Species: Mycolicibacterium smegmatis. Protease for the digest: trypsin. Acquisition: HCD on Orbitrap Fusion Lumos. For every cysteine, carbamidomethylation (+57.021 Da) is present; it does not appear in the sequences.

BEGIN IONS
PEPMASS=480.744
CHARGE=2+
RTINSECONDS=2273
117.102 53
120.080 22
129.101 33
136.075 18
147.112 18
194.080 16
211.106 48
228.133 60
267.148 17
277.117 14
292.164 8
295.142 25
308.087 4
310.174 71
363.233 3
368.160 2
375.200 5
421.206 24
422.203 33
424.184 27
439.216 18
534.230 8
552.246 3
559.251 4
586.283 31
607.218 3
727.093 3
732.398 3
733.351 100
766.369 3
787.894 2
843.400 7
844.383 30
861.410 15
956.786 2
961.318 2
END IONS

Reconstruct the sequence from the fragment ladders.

The precursor m/z of 480.744 at charge 2+ translates to a neutral mass of 959.473 Da.

Reading from the C-terminal end, the y series starts at water plus a proton (19.018):
y1 147.112: +128.094 = K
y2 310.174: +163.062 = Y
y3 439.216: +129.042 = E
y4 586.283: +147.067 = F
y5 733.351: +147.068 = F
y6 861.410: +128.059 = Q
Remaining mass between the last y ion and MH+: 99.07 = V

Take a proton (1.007) as the start and read the b series from the N-terminus:
b2 228.133: +227.126 = perhaps A + R, or L/I + N, or Q + V (order unknown)
b3 375.200: +147.067 = F

VQFFEYK matches; calculated mass 959.475 Da.

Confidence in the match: high
Assigned peaks: 120.080 = immonium F; 129.101 = y1-H2O; 136.075 = immonium Y; 147.112 = y1; 211.106 = b2-NH3; 228.133 = b2; 267.148 = internal-FF-CO; 277.117 = internal-FE; 292.164 = y2-H2O; 295.142 = internal-FF; 310.174 = y2; 375.200 = b3; 421.206 = y3-H2O; 422.203 = y6-H2O++; 424.184 = internal-FFE; 439.216 = y3; 552.246 = internal-QFFE; 586.283 = y4; 733.351 = y5; 843.400 = y6-H2O; 844.383 = y6-NH3; 861.410 = y6